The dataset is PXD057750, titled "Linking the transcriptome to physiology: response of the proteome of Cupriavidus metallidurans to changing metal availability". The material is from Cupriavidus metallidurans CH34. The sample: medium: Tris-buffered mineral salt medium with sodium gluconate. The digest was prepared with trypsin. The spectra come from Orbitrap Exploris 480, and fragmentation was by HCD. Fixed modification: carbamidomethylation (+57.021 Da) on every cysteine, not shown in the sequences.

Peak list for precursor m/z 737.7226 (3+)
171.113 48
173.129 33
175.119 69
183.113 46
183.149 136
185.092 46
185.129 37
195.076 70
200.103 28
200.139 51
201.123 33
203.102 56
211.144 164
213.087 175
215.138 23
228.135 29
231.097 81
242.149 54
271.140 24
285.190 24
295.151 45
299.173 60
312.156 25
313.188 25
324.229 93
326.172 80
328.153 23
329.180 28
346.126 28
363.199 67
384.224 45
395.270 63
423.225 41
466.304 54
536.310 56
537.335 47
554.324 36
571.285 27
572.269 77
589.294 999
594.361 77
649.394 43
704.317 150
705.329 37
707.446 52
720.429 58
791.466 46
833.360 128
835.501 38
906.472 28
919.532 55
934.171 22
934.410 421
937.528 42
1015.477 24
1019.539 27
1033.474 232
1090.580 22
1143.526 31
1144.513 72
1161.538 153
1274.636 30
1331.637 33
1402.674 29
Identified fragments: 175.119 [y1 +R]; 363.199 [y3 +TS]; 589.294 [y5 +PE]; 295.151 [y5++]; 704.317 [y6 +D]; 833.360 [y7 +E]; 934.410 [y8 +T]; 1033.474 [y9 +V]; 1161.538 [y10 +Q]; 1274.636 [y11 +I]; 1331.637 [y12 +G]; 1402.674 [y13 +A]; 231.097 [b2 +ET]; 554.324 [b5 +LPL]; 937.528 [b10]; 571.285 [y5-H2O]; 572.269 [y5-NH3]; 1015.477 [y9-H2O]; 1143.526 [y10-H2O]; 1144.513 [y10-NH3]; 213.087 [b2-H2O]; 326.172 [b3-H2O]; 423.225 [b4-H2O]; 536.310 [b5-H2O]; 649.394 [b6-H2O]; 720.429 [b7-H2O]; 791.466 [b8-H2O]; 919.532 [b10-H2O]; 203.102 [a2]; 171.113 [internal GI]; 173.129 [internal VT-CO]; 183.113 [internal VT-H2O]; 183.149 [internal LP-CO]; 185.129 [internal LA]; 200.103 [internal AAG]; 200.139 [internal QV-CO]; 201.123 [internal VT]; 211.144 [internal LP]; 215.138 [internal TL]; 228.135 [internal QV]; 242.149 [internal IQ]; 271.140 [internal AAAG]; 299.173 [internal GIQ]; 313.188 [internal AAGI]; 324.229 [internal LPL]; 328.153 [internal PET]; 329.180 [internal QVT]; 346.126 [internal TED]; 466.304 [internal PLLAA]; 537.335 [internal PLLAAA]
Possible identities:
#1 ETLPLLAAAGIQVTEDPETSR 0.99
Modified residues: none; Calculated mass: 2210.1430 Da; Explained intensity: 88%; Cleavages seen: 13 of 20; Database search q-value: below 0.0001; Protein's organism: Cupriavidus metallidurans; Neutral mass: 2210.146 Da; Residues whose order the peaks leave open: E1-T2, L3-L5, L6-A8, P17-E18, T19-S20